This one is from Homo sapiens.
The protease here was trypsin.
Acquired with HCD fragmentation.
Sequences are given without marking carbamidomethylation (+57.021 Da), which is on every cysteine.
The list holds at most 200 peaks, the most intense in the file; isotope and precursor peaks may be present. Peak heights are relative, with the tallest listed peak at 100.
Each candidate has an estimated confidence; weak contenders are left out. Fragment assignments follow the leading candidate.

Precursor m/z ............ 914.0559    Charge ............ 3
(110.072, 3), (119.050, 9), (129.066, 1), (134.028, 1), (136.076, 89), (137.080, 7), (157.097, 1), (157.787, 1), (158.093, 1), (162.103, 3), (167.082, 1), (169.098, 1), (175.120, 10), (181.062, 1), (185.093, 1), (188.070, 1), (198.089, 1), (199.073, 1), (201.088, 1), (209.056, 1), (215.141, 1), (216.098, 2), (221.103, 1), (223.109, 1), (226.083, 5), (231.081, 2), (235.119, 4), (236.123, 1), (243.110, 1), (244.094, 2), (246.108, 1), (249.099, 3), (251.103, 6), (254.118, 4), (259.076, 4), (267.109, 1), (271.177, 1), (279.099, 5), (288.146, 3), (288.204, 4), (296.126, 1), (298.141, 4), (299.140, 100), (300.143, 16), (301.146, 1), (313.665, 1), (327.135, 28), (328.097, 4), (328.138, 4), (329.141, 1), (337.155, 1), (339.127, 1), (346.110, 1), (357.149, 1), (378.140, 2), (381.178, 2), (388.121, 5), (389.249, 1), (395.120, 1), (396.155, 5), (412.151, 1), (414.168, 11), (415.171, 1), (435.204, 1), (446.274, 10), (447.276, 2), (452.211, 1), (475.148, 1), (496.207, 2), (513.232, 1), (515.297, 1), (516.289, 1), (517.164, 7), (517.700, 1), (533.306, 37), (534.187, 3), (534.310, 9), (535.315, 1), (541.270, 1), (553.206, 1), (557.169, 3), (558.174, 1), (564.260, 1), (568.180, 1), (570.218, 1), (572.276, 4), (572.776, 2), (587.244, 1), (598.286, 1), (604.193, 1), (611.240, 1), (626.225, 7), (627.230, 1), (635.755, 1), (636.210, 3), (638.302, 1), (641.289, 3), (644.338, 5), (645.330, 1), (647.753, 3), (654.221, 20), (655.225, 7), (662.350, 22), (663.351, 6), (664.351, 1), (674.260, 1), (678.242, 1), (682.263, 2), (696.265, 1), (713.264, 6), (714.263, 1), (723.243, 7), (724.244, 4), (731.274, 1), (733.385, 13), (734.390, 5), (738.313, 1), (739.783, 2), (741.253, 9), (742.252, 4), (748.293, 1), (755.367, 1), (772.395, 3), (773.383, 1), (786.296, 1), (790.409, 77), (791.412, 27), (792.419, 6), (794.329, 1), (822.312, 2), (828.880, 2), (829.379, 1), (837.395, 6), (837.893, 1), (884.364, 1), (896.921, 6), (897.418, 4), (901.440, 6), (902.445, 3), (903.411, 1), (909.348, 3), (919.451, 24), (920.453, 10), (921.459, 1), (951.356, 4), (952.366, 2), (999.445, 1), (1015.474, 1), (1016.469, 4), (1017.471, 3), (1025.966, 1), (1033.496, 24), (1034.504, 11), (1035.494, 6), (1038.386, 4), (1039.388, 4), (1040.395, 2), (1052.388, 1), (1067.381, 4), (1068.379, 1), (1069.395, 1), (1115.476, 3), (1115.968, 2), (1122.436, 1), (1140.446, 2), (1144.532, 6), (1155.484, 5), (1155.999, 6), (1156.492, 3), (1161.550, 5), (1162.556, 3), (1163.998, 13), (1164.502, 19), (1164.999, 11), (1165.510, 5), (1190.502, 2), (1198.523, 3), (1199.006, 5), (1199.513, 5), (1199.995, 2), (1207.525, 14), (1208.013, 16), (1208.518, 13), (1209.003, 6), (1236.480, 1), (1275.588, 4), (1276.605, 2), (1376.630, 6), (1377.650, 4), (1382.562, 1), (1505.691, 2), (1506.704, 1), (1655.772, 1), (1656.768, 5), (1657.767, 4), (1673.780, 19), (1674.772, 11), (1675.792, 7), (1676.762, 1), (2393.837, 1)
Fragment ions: 175.120 y1 | 288.204 y2 | 389.249 y3 | 446.274 y4 | 533.306 y5 | 662.350 y6 | 733.385 y7 | 790.409 y8 | 919.451 y9 | 1033.496 y10 | 1161.550 y11 | 1275.588 y12 | 638.302 y12++ | 1505.691 y14 | 1673.780 y16 | 837.395 y16++ | 327.135 b2 | 414.168 b3 | 682.263 b11++ | 158.093 y1-NH3 | 271.177 y2-NH3 | 515.297 y5-H2O | 644.338 y6-H2O | 772.395 y8-H2O | 773.383 y8-NH3 | 901.440 y9-H2O | 1016.469 y10-NH3 | 1144.532 y11-NH3 | 572.276 y11-H2O++ | 1655.772 y16-H2O | 828.880 y16-NH3++ | 896.921 y17-H2O++ | 1025.966 y19-H2O++ | 396.155 b3-H2O | 299.140 a2 | 129.066 int GA | 157.097 int SP-CO | 167.082 int SP-H2O | 169.098 int PA | 185.093 int SP | 198.089 int TN-H2O | 201.088 int AE | 215.141 int TI | 216.098 int TN | 223.109 int YS-CO | 226.083 int NE-H2O | 235.119 int HP | 243.110 int NQ | 244.094 int NE | 246.108 int SGT | 249.099 int EH-H2O | 251.103 int YS | 267.109 int EH | 298.141 int PAE | 513.232 int PAETN | 641.289 int PAETNQ | 110.072 imm H | 136.076 imm Y | 137.080 imm Y iso1 | 236.123 int HP iso1 | 300.143 a2 iso1 | 301.146 a2 iso2 | 328.138 b2 iso1 | 329.141 b2 iso2 | 415.171 b3 iso1 | 447.276 y4 iso1 | 534.310 y5 iso1 | 535.315 y5 iso2 | 572.776 y11-H2O++ iso1 | 663.351 y6 iso1 | 664.351 y6 iso2 | 734.390 y7 iso1 | 791.412 y8 iso1 | 792.419 y8 iso2 | 829.379 y16-NH3++ iso1 | 837.893 y16++ iso1 | 897.418 y17-H2O++ iso1 | 902.445 y9-H2O iso1 | 920.453 y9 iso1 | 921.459 y9 iso2 | 1017.471 y10-NH3 iso1 | 1034.504 y10 iso1 | 1162.556 y11 iso1 | 1506.704 y14 iso1 | 1656.768 y16-H2O iso1 | 1657.767 y16-H2O iso2 | 1674.772 y16 iso1
Top candidate: YYSPCEEHPAETNQNEGAESGTIR with an M+1 precursor
Posterior probability: 50%
Close rivals: YYSPCEEHPAETN(+0.98)QNEGAESGTIR (confidence 35%)
A deamidated peptide is hard to tell from a heavier isotope of the unmodified one.
Protein match: Rho guanine nucleotide exchange factor 35 (ARHGEF35, A5YM69)